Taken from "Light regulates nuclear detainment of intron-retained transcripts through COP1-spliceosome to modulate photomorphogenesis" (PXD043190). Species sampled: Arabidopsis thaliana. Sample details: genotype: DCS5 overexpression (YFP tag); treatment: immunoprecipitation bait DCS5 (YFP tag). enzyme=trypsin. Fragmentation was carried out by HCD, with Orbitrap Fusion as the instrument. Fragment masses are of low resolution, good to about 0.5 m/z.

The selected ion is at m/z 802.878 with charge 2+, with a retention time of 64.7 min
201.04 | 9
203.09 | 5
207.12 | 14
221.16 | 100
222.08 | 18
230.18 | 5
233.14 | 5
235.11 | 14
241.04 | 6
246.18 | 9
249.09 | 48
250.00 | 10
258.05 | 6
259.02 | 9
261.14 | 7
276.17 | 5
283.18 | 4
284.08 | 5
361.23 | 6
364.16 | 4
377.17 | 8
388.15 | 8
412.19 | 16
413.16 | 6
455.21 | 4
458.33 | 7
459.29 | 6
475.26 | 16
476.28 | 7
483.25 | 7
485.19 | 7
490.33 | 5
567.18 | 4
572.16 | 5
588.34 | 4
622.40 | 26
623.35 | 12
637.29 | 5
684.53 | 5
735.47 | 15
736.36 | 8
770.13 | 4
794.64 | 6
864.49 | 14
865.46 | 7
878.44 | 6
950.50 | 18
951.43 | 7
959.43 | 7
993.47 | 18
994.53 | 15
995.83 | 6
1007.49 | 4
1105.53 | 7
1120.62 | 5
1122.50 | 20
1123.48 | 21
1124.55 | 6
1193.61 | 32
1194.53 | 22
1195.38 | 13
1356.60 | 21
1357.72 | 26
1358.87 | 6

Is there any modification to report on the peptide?
No reportable modification.

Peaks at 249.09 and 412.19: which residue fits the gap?
It works out to 163.10, which fits tyrosine (Y) (residue mass 163.06).

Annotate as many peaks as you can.
246.18 = y2, 361.23 = y3, 475.26 = y4, 622.40 = y5, 735.47 = y6, 864.49 = y7, 993.47 = y8, 1122.50 = y9, 1193.61 = y10, 1356.60 = y11, 249.09 = b2, 412.19 = b3, 483.25 = b4, 1105.53 = y9-NH3, 221.16 = a2, 455.21 = a4, 413.16 = b3 isotope, 476.28 = y4 isotope, 623.35 = y5 isotope, 736.36 = y6 isotope, 865.46 = y7 isotope, 994.53 = y8 isotope, 1194.53 = y10 isotope

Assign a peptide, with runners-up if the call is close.
* TFYAEEEIFNDVK: 99%

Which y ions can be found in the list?
y2, y3, y4, y5, y6, y7, y8, y9, y10 and y11.